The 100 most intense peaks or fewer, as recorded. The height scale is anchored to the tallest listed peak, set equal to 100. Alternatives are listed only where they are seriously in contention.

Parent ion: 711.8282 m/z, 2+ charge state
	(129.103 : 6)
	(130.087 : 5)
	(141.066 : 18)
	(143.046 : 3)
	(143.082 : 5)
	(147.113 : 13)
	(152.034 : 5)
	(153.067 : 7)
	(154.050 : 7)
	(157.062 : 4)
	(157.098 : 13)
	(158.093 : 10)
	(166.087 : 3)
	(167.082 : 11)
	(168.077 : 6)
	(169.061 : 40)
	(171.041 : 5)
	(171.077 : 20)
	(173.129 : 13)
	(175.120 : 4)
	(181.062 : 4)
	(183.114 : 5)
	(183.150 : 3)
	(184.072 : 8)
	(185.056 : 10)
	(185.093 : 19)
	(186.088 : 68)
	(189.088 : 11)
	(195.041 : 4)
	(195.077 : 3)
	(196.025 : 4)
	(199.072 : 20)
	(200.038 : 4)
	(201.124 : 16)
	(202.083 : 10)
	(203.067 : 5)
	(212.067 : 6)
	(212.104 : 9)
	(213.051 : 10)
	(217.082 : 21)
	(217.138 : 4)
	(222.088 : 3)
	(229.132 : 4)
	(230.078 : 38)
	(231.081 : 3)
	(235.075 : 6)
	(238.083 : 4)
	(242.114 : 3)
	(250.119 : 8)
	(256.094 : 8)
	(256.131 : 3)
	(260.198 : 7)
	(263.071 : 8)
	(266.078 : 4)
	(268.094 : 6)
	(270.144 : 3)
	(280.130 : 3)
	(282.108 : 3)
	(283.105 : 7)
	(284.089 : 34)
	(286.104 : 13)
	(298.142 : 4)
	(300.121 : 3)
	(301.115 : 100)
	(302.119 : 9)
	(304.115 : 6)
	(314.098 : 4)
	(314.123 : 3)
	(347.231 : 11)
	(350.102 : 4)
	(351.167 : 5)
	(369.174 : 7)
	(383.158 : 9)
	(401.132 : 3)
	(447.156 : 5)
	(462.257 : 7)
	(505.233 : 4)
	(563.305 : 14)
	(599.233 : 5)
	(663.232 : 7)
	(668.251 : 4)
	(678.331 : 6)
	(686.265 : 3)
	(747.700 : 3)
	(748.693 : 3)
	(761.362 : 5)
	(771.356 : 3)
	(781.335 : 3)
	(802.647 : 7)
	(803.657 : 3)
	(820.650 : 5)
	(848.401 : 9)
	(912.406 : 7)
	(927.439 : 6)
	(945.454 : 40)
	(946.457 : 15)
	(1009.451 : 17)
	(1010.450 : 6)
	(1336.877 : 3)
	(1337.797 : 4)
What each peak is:
| m/z | ion |
|---|---|
| 129.103 | y1-H2O |
| 130.087 | y1-NH3 |
| 147.113 | y1 |
| 158.093 | a2 |
| 168.077 | b2-H2O |
| 169.061 | b2-NH3 |
| 186.088 | b2 |
| 260.198 | y2 |
| 283.105 | b3-H2O |
| 284.089 | b3-NH3 |
| 286.104 | internal-TDS-H2O |
| 301.115 | b3 |
| 302.119 | b3 M+1 |
| 304.115 | internal-TDS |
| 347.231 | y3 |
| 350.102 | internal-SM[+15.9949]D |
| 447.156 | internal-PSM[+15.9949]D |
| 462.257 | y4 |
| 505.233 | y9 2+ |
| 563.305 | y5 |
| 663.232 | internal-PSM[+15.9949]DTD |
| 678.331 | y6 |
| 848.401 | y8-CH4SO |
| 912.406 | y8 |
| 945.454 | y9-CH4SO |
| 946.457 | y9-CH4SO M+1 |
| 1009.451 | y9 |
| 1010.450 | y9 M+1 |
Match: ANDLPSM[+15.9949]DTDSLK, probability 0.99
PTMs: oxidation on M7
Bond coverage: 10 of 12
Protein: Large ribosomal subunit protein uL1 (MGAL_10B054213, A0A8B6CGB4)
Measured neutral mass: 1421.642 Da
Residues the ladder does not order: A1-N2, S6-M7

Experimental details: The sample is from Mytilus galloprovincialis. Sample conditions: material: digestive gland. enzyme=trypsin. Data acquired on LTQ Orbitrap Velos.